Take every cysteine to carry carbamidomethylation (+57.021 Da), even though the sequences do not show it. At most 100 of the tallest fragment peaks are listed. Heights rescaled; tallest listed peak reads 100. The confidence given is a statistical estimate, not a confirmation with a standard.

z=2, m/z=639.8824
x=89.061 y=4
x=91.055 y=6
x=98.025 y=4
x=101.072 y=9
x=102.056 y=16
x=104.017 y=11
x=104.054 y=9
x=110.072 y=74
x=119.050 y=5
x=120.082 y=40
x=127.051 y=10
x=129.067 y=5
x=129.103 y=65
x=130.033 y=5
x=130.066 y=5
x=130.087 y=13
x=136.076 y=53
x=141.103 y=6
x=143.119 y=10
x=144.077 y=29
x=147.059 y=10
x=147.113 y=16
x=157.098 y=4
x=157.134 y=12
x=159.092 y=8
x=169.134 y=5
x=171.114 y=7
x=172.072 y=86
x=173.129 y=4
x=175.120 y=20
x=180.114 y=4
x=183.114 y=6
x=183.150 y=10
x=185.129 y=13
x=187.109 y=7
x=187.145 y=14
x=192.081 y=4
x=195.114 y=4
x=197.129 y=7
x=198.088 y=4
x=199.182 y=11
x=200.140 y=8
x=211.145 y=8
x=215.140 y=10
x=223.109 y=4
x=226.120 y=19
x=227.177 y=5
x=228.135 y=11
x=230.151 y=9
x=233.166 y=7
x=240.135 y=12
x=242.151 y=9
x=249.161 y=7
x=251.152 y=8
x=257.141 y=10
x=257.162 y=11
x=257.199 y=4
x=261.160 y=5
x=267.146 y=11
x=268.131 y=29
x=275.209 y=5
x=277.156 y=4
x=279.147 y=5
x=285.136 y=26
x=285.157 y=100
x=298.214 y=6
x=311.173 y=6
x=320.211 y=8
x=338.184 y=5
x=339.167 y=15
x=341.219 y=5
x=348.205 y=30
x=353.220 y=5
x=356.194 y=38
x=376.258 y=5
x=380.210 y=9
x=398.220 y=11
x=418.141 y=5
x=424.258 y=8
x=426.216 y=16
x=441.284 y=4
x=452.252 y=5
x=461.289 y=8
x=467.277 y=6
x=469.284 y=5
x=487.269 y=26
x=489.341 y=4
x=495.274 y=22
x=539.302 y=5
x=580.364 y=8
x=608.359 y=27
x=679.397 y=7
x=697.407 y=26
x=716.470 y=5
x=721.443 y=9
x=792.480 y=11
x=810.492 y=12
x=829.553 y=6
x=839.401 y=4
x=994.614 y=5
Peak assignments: 487.269 (y_4), 697.407 (y_6 +PL), 810.492 (y_7 +I), 994.614 (y_9 +AI), 172.072 (b_2 +NG), 285.157 (b_3 +L), 356.194 (b_4 +A), 469.284 (b_5 +I), 185.129 (y_2-H2O), 267.146 (b_3-H2O), 268.131 (b_3-NH3), 338.184 (b_4-H2O), 339.167 (b_4-NH3), 452.252 (b_5-NH3), 144.077 (a_2), 257.162 (a_3), 441.284 (a_5), 242.151 (int GLA), 298.214 (int LAI), 348.205 (int PLH), 398.220 (int LHF), 461.289 (int IPLH), 495.274 (int PLHF), 608.359 (int PLHFL), 110.072 (immonium H), 120.082 (immonium F)
Best hit: NGLAIIPLHFLA
P(correct): 0.99
Also possible: n/a
PTMs: none
Molecular formula: C62H99N15O14
Theoretical neutral mass: 1277.7496 Da
Matched intensity: 48%
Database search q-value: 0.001
Organism: Plasmodium falciparum
Measured neutral mass: 1277.750 Da
Order not fixed by the main ion series: N1-G2, P7-L8, H9-A12

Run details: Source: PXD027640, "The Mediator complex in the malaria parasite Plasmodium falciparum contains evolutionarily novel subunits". Sample: Plasmodium falciparum 3D7. The study asks whether Plasmodium falciparum has a Mediator complex. It identifies interaction partners of the conserved Mediator subunit PfMed31 by co-immunoprecipitation of HA-tagged PfMed31 from parasites, followed by mass spectrometry. Only one pull-down run is deposited. Conditions of this sample: strain: 3D7; genotype: PfMed31 HA-tagged; treatment: bait: PfMed31-HA. enzyme=trypsin. The mass spectrometer was Q Exactive.